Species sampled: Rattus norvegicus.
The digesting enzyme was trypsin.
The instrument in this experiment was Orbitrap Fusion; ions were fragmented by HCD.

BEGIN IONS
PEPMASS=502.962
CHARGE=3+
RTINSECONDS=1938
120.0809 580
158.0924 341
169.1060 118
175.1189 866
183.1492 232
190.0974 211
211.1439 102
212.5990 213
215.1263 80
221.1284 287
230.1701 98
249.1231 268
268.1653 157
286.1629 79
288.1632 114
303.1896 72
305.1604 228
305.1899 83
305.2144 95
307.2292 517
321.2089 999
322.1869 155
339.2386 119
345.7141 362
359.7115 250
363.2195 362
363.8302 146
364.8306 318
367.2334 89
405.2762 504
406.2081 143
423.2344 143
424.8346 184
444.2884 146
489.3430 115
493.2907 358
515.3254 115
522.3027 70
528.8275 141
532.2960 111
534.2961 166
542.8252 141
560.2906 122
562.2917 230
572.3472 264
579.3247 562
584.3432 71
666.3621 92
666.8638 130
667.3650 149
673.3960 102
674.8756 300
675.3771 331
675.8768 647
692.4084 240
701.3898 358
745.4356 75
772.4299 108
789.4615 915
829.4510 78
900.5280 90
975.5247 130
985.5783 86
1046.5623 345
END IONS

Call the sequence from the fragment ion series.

The precursor appears at m/z 502.962 with charge 3+; its neutral mass is 1505.864 Da.

From a start of water plus a proton (19.018), the y ions read from the C-terminal end:
y1 175.1189: +156.1011 = R
y2 322.1869: +147.0680 = F
y3 423.2344: +101.0475 = T
y4 522.3027: +99.0683 = V
y5 579.3247: +57.0220 = G
y6 692.4084: +113.0837 = L/I
y7 789.4615: +97.0531 = P
y 975.5247: +186.0632 = a gap, perhaps W, or A + D, or E + G
y 1046.5623: +71.0376 = A
From the last y ion up to MH+: 460.31 = R with the terminal +304.21

Partial sequence: (tmtpro)-RA[gap 186.0632]PLGVTFR. Read L as L or I.

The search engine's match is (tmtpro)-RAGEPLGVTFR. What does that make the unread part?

Gap 186.0632 -> GE (186.064)
Its calculated mass is 1505.864 Da, and the precursor gives 1505.864.

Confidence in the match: 99%
Annotation:
ion	m/z
immonium F	120.0809
y(1)-NH3	158.0924
y(1)	175.1189
int(PL-CO)	183.1492
int(PL)	211.1439
int(TF-CO)	221.1284
int(TF)	249.1231
int(PLG)	268.1653
y(2)-NH3	305.1604
cleaved tag	305.2144
y(2)	322.1869
b(4)++	359.7115
int(PLGV)	367.2334
y(3)-NH3	406.2081
y(3)	423.2344
b(7)++	493.2907
b(2)-NH3	515.3254
y(4)	522.3027
b(8)++	542.8252
b(3)-NH3	572.3472
y(5)	579.3247
b(9)-H2O++	584.3432
y(6)-NH3	675.3771
y(6)	692.4084
b(4)-NH3	701.3898
y(7)-NH3	772.4299
y(7)	789.4615
y(9)	975.5247
b(7)	985.5783
y(10)	1046.5623